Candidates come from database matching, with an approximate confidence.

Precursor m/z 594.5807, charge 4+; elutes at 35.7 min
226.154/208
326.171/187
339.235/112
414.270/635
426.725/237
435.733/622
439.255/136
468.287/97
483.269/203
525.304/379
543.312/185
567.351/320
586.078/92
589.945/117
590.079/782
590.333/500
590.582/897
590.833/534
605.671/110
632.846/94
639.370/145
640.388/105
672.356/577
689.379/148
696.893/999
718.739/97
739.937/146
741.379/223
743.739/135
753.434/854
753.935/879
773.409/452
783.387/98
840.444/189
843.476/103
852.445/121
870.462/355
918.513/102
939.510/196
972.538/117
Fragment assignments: 414.270 -> y4; 543.312 -> y5 +E; 672.356 -> y6 +E; 773.409 -> y7 +T; 870.462 -> y8 +P; 435.733 -> y8++; 226.154 -> b2 +KP; 525.304 -> b5 +ADI; 741.379 -> b7 +TD; 840.444 -> b8 +V; 939.510 -> b9 +V; 639.370 -> b12++ +KPI; 696.893 -> b13++ +D; 753.434 -> b14++ +L; 852.445 -> y8-H2O; 426.725 -> y8-H2O++; 483.269 -> y9-H2O++; 843.476 -> b16-H2O++; 972.538 -> b18-H2O++; 590.079 -> prec-H2O++++; 590.333 -> prec-NH3++++; 326.171 -> internal PID; 439.255 -> internal PIDL; 590.582 -> prec-NH3++++ isotope; 590.833 -> prec-NH3++++ 2nd isotope; 753.935 -> b14++ isotope
Candidate peptides: {"KPADITDVVKPIDLPTEEPKLG": "99%"}
Modifications: none; Calculated monoisotopic mass: 2374.2995 Da; Explained intensity: 86%; Cleavages seen: 12 of 21

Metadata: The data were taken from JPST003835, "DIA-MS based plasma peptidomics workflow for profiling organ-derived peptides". This one is from Mus musculus. The peptides under study were measured in the absence of a protease digestion step. MS instrument: timsTOF HT.